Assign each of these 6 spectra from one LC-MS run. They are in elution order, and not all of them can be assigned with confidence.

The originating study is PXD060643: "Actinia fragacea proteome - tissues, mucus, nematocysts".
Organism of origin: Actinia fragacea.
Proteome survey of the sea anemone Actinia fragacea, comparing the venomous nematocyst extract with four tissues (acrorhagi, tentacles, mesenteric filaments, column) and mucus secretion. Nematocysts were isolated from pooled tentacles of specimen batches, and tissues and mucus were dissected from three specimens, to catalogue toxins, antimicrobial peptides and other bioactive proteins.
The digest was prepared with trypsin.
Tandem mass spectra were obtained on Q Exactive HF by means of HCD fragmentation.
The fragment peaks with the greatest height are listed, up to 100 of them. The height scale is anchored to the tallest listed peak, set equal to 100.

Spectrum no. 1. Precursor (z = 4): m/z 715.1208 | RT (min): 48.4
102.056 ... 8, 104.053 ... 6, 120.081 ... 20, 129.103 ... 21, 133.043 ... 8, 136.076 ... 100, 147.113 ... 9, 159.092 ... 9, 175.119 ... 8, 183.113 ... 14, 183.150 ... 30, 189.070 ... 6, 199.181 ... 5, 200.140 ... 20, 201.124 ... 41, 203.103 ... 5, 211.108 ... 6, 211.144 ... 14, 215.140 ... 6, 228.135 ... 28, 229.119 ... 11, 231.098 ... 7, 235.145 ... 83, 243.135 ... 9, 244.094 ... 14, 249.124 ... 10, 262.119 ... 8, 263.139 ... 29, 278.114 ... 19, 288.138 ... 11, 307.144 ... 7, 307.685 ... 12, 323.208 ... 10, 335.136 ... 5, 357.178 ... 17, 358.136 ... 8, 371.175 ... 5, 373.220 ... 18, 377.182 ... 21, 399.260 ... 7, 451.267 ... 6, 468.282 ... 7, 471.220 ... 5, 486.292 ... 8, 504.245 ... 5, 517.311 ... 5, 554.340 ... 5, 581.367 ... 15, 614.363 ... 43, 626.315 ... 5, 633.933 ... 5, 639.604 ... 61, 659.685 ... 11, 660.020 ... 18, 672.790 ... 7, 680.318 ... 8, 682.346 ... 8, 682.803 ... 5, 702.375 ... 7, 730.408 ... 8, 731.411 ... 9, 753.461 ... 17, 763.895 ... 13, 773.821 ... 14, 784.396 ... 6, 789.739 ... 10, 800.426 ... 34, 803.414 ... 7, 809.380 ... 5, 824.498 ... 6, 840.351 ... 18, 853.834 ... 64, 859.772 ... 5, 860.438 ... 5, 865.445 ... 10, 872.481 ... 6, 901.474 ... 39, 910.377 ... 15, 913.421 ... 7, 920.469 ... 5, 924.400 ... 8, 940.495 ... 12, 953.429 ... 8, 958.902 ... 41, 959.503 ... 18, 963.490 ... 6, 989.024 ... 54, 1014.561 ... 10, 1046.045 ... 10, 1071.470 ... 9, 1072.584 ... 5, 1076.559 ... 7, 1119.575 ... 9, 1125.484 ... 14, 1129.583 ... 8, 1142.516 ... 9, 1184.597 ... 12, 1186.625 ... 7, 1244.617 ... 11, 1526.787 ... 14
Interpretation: VYNLEFNPPKQPGKDDITGEPLTQR with an M+1 precursor (99%)
Elemental formula: C127H198N34O41 | Intensity explained: 43% | Protein match: GTP:AMP phosphotransferase, mitochondrial (LOC116287965, A0A6P8H2C1) | Observed mass: 2856.454 Da (M+1 peak)
Peak assignments: 102.056 -> immonium E, 120.081 -> immonium F, 136.076 -> immonium Y, 175.119 -> y1, 235.145 -> a2, 263.139 -> b2, 307.685 -> y5++, 323.208 -> int PPK, 357.178 -> int NLE, 377.182 -> b3, 451.267 -> int PPKQ, 504.245 -> int NLEF, 517.311 -> y4, 614.363 -> y5, 626.315 -> int PGKDDI, 659.685 -> y18+++, 660.020 -> y18+++ isotope, 763.895 -> y14++, 789.739 -> y21+++, 800.426 -> y7, 865.445 -> y23+++, 901.474 -> y8, 940.495 -> y17++, 989.024 -> y18++, 1014.561 -> y9, 1046.045 -> y19++, 1119.575 -> y20++, 1129.583 -> y10, 1244.617 -> y11, 1526.787 -> y14

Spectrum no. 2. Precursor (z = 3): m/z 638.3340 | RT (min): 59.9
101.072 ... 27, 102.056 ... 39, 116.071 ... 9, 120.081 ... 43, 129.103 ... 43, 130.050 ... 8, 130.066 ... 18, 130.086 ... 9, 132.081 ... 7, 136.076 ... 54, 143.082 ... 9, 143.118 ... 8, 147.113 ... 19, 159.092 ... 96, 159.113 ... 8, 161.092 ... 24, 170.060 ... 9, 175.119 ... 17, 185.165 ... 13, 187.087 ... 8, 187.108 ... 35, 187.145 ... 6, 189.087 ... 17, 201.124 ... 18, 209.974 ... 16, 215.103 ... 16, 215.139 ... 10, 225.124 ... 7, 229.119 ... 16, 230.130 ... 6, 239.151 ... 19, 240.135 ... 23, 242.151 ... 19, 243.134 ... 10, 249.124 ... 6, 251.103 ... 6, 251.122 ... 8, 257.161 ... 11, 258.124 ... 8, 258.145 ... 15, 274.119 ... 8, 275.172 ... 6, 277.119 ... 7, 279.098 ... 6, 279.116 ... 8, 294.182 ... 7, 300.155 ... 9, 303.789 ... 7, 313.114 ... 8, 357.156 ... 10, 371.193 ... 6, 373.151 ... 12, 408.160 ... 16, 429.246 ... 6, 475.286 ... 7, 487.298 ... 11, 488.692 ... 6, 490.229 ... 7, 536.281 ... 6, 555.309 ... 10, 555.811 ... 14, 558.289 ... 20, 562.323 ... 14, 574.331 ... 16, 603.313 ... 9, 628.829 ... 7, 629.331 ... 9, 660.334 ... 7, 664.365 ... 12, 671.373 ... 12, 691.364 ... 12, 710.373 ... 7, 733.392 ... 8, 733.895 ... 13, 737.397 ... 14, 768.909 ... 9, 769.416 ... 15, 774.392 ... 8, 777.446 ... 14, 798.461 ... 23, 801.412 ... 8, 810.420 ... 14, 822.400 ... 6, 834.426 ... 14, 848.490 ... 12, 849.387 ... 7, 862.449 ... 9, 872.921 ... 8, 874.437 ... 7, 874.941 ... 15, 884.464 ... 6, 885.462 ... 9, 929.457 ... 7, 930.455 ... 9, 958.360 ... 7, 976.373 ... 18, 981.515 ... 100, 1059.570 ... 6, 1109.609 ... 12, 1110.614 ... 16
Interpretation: TSWADLQKPFYSGLAAR with an M+2 precursor (99%)
Elemental formula: C88H131N23O25 | Intensity explained: 43% | Protein match: Uncharacterized protein LOC116304268 (LOC116304268, A0A6P8IUI2) | Observed mass: 1911.980 Da (M+2 peak)
Peak assignments: 101.072 -> immonium Q, 120.081 -> immonium F, 136.076 -> immonium Y, 159.092 -> immonium W, 161.092 -> a2, 175.119 -> y1, 189.087 -> b2, 240.135 -> int SGL-H2O, 242.151 -> int GLA, 258.145 -> int SGL, 300.155 -> int ADL, 357.156 -> b3-H2O, 373.151 -> int WAD, 487.298 -> y5, 555.309 -> y10++, 555.811 -> y10++ isotope, 574.331 -> y6, 733.392 -> y13++, 733.895 -> y13++ isotope, 737.397 -> y7, 768.909 -> y14++, 769.416 -> y14++ isotope, 884.464 -> y8, 885.462 -> y8 isotope, 981.515 -> y9, 1109.609 -> y10, 1110.614 -> y10 isotope

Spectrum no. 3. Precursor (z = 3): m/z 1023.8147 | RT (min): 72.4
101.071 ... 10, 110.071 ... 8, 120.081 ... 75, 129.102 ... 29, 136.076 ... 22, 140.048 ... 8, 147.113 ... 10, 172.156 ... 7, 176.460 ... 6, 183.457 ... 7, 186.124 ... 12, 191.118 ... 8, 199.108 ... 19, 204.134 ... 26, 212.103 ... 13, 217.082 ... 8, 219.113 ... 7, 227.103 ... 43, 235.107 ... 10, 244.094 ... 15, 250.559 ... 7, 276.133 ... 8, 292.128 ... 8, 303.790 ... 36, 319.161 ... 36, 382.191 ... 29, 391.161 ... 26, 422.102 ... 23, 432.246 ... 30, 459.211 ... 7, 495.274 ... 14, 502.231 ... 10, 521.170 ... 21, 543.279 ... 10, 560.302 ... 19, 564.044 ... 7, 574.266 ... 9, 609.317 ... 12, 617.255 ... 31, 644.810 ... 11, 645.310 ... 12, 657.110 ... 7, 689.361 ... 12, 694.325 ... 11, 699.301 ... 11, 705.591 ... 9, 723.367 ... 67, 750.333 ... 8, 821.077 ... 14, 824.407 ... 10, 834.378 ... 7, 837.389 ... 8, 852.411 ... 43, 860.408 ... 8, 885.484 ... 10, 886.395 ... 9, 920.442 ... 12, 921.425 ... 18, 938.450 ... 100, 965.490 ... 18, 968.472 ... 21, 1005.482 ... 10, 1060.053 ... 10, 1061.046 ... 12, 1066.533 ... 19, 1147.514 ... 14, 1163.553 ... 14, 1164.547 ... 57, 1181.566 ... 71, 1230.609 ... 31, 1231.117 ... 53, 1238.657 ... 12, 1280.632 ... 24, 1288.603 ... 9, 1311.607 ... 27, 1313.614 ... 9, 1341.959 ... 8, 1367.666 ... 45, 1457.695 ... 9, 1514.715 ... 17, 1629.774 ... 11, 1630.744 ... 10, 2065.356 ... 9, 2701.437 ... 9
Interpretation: MLHINNTNPEFQDFSVDTLEYQIDGK with an M+1 precursor (90%); else MLHINNTNPEFQ(deam)DFSVDTLEYQIDGK (10%)
Elemental formula: C135H202N34O46S | Intensity explained: 70% | Protein match: N-acetylgalactosamine kinase-like (LOC116295842, A0A6P8HWA6) | Observed mass: 3068.422 Da (M+1 peak)
Peak assignments (first sequence): 101.071 -> immonium Q, 110.071 -> immonium H, 120.081 -> immonium F, 129.102 -> y1-H2O, 136.076 -> immonium Y, 147.113 -> y1, 186.124 -> y2-H2O, 199.108 -> int PE-CO, 204.134 -> y2, 212.103 -> int NP, 217.082 -> int DT, 227.103 -> int PE, 235.107 -> int FS, 244.094 -> int QD, 276.133 -> int FQ, 292.128 -> int YQ, 319.161 -> y3, 382.191 -> b3, 391.161 -> int FQD, 432.246 -> y4, 459.211 -> int DTLE, 495.274 -> b4, 502.231 -> int PEFQ, 543.279 -> y5-NH3, 560.302 -> y5, 574.266 -> b10-NH3++, 609.317 -> b5, 617.255 -> int PEFQD, 723.367 -> b6, 824.407 -> b7, 852.411 -> y7, 886.395 -> b15-NH3++, 920.442 -> b8-H2O, 921.425 -> b8-NH3, 938.450 -> b8, 965.490 -> y8, 1066.533 -> y9, 1147.514 -> b10-NH3, 1163.553 -> y10-H2O, 1164.547 -> b10, 1181.566 -> y10, 1280.632 -> y11, 1311.607 -> b11, 1367.666 -> y12, 1514.715 -> y13, 1629.774 -> y14

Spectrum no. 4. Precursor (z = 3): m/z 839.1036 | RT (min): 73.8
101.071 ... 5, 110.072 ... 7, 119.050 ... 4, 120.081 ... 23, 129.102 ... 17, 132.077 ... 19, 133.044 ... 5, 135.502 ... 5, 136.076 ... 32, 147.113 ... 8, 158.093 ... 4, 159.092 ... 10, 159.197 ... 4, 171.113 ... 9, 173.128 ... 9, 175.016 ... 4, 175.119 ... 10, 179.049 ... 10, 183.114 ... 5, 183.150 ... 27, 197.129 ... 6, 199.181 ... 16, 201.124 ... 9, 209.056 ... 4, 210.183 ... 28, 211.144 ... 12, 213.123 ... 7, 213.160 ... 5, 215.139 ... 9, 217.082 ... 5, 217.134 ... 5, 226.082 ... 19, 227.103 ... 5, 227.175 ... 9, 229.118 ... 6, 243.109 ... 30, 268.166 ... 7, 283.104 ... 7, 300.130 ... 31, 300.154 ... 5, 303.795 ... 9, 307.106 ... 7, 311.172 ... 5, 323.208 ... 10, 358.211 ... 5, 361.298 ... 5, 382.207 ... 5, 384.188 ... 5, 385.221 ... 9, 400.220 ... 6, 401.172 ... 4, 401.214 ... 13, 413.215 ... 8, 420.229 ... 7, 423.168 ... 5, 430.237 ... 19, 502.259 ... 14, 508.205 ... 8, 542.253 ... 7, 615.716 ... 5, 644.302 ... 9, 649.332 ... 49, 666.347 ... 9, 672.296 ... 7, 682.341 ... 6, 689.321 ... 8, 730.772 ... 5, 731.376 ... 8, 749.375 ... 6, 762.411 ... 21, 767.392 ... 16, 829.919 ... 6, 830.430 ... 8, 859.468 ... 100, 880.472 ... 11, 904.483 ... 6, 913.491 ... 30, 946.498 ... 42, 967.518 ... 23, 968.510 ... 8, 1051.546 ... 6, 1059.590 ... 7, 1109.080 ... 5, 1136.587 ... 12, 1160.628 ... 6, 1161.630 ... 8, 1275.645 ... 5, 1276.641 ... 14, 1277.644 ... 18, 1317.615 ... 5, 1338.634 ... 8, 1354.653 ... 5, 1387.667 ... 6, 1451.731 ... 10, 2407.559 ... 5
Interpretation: NQGIEFPPKDLDTLSPIFTPER with an M+1 precursor (99%)
Elemental formula: C114H176N28O36 | Intensity explained: 62% | Protein match: TOM1-like protein 2 isoform X1 (LOC116306054, A0A6P8IXP1) | Observed mass: 2514.289 Da (M+1 peak)
Peak assignments: 101.071 -> immonium Q, 120.081 -> immonium F, 158.093 -> y1-NH3, 171.113 -> int GI, 173.128 -> int LS-CO, 175.119 -> y1, 183.114 -> int LS-H2O, 183.150 -> int PI-CO, 197.129 -> int TL-H2O, 201.124 -> int LS, 211.144 -> int PI, 215.139 -> int TL, 217.082 -> int DT, 226.082 -> b2-NH3, 227.103 -> int PE, 229.118 -> int DL, 243.109 -> b2, 283.104 -> b3-NH3, 300.130 -> b3, 300.154 -> int GIE, 323.208 -> int PPK, 358.211 -> int PIF, 384.188 -> y3-NH3, 385.221 -> a4, 401.214 -> y3, 413.215 -> b4, 430.237 -> y7++, 502.259 -> y4, 542.253 -> b5, 649.332 -> y5, 666.347 -> int PPKDLD, 672.296 -> b6-NH3, 689.321 -> b6, 762.411 -> y6, 859.468 -> y7, 904.483 -> y16-H2O++, 913.491 -> y16++, 946.498 -> y8, 1051.546 -> y18++, 1059.590 -> y9, 1136.587 -> y20++, 1160.628 -> y10, 1161.630 -> y10 isotope, 1275.645 -> y11, 1276.641 -> y11 isotope, 1277.644 -> y11 2nd isotope, 1354.653 -> b12

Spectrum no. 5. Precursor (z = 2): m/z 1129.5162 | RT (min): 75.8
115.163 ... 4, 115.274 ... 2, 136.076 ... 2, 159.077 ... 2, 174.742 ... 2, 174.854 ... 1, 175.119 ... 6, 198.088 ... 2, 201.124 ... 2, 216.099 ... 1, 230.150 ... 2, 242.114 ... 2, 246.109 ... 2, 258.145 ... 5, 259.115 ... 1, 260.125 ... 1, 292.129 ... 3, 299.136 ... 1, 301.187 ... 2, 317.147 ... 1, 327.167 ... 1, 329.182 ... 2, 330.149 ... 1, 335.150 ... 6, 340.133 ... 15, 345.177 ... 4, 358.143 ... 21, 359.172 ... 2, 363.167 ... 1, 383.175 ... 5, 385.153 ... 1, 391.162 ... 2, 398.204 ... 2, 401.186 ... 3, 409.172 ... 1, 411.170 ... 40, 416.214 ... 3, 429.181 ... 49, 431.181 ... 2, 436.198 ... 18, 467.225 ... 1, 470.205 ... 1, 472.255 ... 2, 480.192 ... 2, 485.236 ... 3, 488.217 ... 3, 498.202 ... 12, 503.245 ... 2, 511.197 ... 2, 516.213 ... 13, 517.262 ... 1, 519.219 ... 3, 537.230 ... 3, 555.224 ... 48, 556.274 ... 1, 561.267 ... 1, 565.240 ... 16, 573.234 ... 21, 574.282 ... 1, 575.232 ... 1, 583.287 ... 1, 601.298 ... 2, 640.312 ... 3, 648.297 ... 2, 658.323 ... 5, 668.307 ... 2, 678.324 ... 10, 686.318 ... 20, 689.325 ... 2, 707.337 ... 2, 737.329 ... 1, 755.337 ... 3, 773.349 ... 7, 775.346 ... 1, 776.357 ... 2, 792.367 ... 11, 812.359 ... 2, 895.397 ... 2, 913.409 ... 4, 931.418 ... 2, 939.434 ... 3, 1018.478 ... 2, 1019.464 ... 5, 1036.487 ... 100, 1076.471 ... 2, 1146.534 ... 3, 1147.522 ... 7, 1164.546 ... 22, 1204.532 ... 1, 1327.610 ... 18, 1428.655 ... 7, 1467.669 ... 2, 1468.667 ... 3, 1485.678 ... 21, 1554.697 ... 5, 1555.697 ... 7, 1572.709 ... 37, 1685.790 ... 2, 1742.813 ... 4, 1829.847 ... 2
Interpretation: C(pyrocam)LTASGISGTYQPFNLETC(cam)R (70%)
Observed mass: 2257.018 Da
Peak assignments: 136.076 -> immonium Y, 159.077 -> int AS, 175.119 -> y1, 198.088 -> int ASG-H2O, 201.124 -> int IS, 216.099 -> int ASG, 242.114 -> int TAS-H2O, 246.109 -> int SGT, 258.145 -> int SGI, 260.125 -> int TAS, 292.129 -> int YQ, 317.147 -> int TASG, 329.182 -> int ASGI, 330.149 -> a3, 335.150 -> y2, 340.133 -> b3-H2O, 345.177 -> int SGIS, 358.143 -> b3, 359.172 -> int PFN, 401.186 -> a4, 409.172 -> int SGTY, 411.170 -> b4-H2O, 429.181 -> b4, 436.198 -> y3, 472.255 -> int PFNL, 488.217 -> a5, 498.202 -> b5-H2O, 516.213 -> b5, 555.224 -> b6-H2O, 565.240 -> y4, 573.234 -> b6, 601.298 -> int PFNLE, 658.323 -> a7, 668.307 -> b7-H2O, 678.324 -> y5, 686.318 -> b7, 755.337 -> b8-H2O, 773.349 -> b8, 775.346 -> y6-NH3, 792.367 -> y6, 812.359 -> b9-H2O, 913.409 -> b10-H2O, 931.418 -> b10, 939.434 -> y7, 1018.478 -> y8-H2O, 1019.464 -> y8-NH3, 1036.487 -> y8, 1076.471 -> b11-H2O, 1146.534 -> y9-H2O, 1147.522 -> y9-NH3, 1164.546 -> y9, 1204.532 -> b12-H2O, 1327.610 -> y10, 1428.655 -> y11, 1467.669 -> y12-H2O, 1468.667 -> y12-H2O isotope, 1485.678 -> y12, 1554.697 -> y13-H2O, 1555.697 -> y13-NH3, 1572.709 -> y13, 1685.790 -> y14, 1742.813 -> y15, 1829.847 -> y16

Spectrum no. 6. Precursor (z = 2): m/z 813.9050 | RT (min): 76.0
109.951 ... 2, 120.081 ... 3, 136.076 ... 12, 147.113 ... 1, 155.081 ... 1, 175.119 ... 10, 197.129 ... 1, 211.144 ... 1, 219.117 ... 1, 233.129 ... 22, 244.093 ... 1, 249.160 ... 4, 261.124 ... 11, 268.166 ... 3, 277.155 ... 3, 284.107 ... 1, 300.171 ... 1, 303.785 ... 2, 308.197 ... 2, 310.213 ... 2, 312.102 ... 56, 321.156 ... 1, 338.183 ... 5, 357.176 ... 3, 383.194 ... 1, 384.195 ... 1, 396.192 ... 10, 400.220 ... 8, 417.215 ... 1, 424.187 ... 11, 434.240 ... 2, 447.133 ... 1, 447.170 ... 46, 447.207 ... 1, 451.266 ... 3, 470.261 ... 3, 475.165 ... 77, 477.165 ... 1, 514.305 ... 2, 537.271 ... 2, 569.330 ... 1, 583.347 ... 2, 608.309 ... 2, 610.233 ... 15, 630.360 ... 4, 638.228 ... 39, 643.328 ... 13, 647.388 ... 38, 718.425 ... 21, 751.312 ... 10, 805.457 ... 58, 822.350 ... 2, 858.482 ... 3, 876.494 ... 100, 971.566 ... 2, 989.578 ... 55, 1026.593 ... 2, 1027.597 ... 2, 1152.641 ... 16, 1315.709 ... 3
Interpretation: C(pyrocam)APYYLASAPVLYR (70%)
Observed mass: 1625.795 Da
Peak assignments: 136.076 -> immonium Y, 175.119 -> y1, 197.129 -> int PV, 233.129 -> int PY-CO, 249.160 -> int YL-CO, 261.124 -> int PY, 268.166 -> int APV, 277.155 -> int YL, 284.107 -> a3, 310.213 -> int PVL, 312.102 -> b3, 321.156 -> y2-NH3, 338.183 -> y2, 424.187 -> int PYY, 434.240 -> y3-NH3, 447.170 -> a4, 451.266 -> y3, 475.165 -> b4, 537.271 -> int PYYL, 608.309 -> int PYYLA, 610.233 -> a5, 630.360 -> y5-NH3, 638.228 -> b5, 647.388 -> y5, 718.425 -> y6, 751.312 -> b6, 805.457 -> y7, 822.350 -> b7, 858.482 -> y8-H2O, 876.494 -> y8, 971.566 -> y9-H2O, 989.578 -> y9, 1152.641 -> y10, 1315.709 -> y11